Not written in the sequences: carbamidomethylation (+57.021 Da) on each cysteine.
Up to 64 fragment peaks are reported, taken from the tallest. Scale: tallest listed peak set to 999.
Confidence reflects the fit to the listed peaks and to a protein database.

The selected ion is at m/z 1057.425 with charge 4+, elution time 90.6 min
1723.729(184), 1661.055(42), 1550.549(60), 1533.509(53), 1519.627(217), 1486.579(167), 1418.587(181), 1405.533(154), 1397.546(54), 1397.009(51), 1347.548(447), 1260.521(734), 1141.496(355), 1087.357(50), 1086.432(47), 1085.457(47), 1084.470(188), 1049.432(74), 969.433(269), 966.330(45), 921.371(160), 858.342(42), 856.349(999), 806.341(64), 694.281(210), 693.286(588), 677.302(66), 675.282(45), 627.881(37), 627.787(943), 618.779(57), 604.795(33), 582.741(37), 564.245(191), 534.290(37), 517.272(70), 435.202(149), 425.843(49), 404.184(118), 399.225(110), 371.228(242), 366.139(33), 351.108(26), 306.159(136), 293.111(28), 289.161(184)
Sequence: [Carbamyl]-ICENGRCLNTRGSYTCECNDGFTASPNQDECLDNR
Probability correct: 0.90
Other possibilities: n/a
Chemical formula: C164H256N56O66S5
Cleavages seen: 13 of 34
Protein match: Fibrillin-1 (FBN1, P35555)
Species: Homo sapiens
Observed mass: 4225.671 Da
Order taken from the database: I1-R11, G12-D20, G21-F22, P26-N27, N34-R35
Peaks accounted for:
289.161 y2
404.184 y3
517.272 y4
677.302 y5
806.341 y6
921.371 y7
1049.432 y8
1260.521 y10
1347.548 y11
1397.009 y24-NH3 2+
1405.533 y24 2+
1418.587 y12
1519.627 y13
1723.729 y15

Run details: Species sampled: Homo sapiens. Experimental condition: material: omental adipose tissue; method: label-free, Q Exactive. Spectra were acquired by HCD fragmentation.